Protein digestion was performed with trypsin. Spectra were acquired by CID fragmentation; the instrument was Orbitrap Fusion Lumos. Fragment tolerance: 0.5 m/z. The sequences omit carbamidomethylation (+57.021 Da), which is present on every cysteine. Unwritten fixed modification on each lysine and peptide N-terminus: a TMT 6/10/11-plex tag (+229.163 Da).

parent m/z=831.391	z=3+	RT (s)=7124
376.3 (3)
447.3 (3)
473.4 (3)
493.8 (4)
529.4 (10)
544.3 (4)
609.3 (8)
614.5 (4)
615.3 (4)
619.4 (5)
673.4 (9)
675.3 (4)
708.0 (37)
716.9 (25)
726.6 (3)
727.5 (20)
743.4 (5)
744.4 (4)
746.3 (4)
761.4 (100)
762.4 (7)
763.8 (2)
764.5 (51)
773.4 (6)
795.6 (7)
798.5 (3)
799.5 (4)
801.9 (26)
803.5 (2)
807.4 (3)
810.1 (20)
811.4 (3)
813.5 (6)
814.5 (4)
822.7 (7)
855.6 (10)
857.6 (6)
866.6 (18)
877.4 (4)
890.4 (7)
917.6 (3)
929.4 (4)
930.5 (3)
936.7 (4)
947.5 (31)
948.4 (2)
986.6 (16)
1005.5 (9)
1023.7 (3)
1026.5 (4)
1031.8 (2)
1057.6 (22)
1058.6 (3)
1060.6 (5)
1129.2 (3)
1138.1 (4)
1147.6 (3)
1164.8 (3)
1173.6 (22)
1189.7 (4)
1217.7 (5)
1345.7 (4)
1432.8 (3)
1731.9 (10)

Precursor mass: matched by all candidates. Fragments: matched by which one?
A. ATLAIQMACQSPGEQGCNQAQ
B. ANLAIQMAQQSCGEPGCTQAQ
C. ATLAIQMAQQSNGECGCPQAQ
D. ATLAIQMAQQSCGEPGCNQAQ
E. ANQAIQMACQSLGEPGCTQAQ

The answer is ANQAIQMACQSLGEPGCTQAQ, option E. The matched b and y ions number 1 for A, 5 for B, 0 for C, 0 for D and 15 for E.

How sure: 99%
Fragment annotation:
y(4)+	447.3
b(8)++	529.4
b(4)+	614.5
b(10)++	673.4
b(11)-H2O++	708.0
b(11)++	716.9
b(5)+	727.5
y(7)-H2O+	743.4
y(7)+	761.4
y(7)+ iso1	762.4
b(12)-H2O++	764.5
b(12)++	773.4
b(13)++	801.9
b(6)+	855.6
b(14)-H2O++	857.6
b(14)++	866.6
y(8)+	890.4
y(9)-H2O+	929.4
y(9)+	947.5
y(9)+ iso1	948.4
b(7)+	986.6
b(17)++	1023.7
b(8)+	1057.6
b(8)+ iso1	1058.6
y(10)+	1060.6
b(19)-H2O++	1129.2
b(19)++	1138.1
y(11)+	1147.6
b(20)++	1173.6
a(9)+	1189.7
b(9)+	1217.7
b(10)+	1345.7
b(11)+	1432.8
b(14)+	1731.9